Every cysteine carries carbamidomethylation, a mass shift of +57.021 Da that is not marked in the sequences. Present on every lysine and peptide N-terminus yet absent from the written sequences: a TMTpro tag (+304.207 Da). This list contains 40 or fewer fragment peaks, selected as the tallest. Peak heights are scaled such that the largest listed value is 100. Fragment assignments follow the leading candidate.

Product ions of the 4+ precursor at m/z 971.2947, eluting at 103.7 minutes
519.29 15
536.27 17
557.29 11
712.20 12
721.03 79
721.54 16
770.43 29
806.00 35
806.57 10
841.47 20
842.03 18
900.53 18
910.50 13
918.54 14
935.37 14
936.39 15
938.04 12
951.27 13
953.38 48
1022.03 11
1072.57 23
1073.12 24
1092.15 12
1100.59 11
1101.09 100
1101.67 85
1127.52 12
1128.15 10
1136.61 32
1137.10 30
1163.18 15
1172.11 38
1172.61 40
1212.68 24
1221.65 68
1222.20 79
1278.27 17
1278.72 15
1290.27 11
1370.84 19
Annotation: y5 at 557.29, y16^2 at 1022.03, y17^2 +T at 1072.57, y18^2 +G at 1101.09, y19^2 +A at 1136.61, y20^2 +A at 1172.61, y21^2 +V at 1221.65, y22^2 +I at 1278.27, y24^2 +GQ at 1370.84, y25^3 +A at 938.04, b2 +LT at 519.29, b6 at 900.53, b12^2 at 721.03, b14^2 +VA at 806.00, y18-18^2 at 1092.15, y20-18^2 at 1163.18, y21-18^2 at 1212.68
Assignment: LTPANVNGAGQIVAAGTLEQLAALAEDKPEGVR [probable, 90%]
PTMs: only the fixed ones; Elemental formula: C157[13C]14H287N43[15N]4O54; Error: -0.3 ppm; Backbone bonds with an ion: 12 of 32; Source protein: Malonyl CoA-acyl carrier protein transacylase (KY5_2465, A0A291Q7L2); Residues: 146-178; Organism: Streptomyces formicae; Observed mass: 3881.150 Da; Peptide ends: one end was not made by the enzyme; Order not shown by the fragments: L1-T2, P3-V6, N7-G8, G10-Q11, L18-K28, P29-R33

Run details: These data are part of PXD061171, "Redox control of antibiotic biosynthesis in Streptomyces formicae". The sample under study is from Streptomyces formicae. Sample details: material: whole-cell biomass; medium: SFM agar; time: 5 days growth. Cleaved with trypsin. Fragmentation was carried out by CID, with Orbitrap Eclipse as the instrument. Low-resolution MS/MS; allow 0.5 m/z on fragment masses.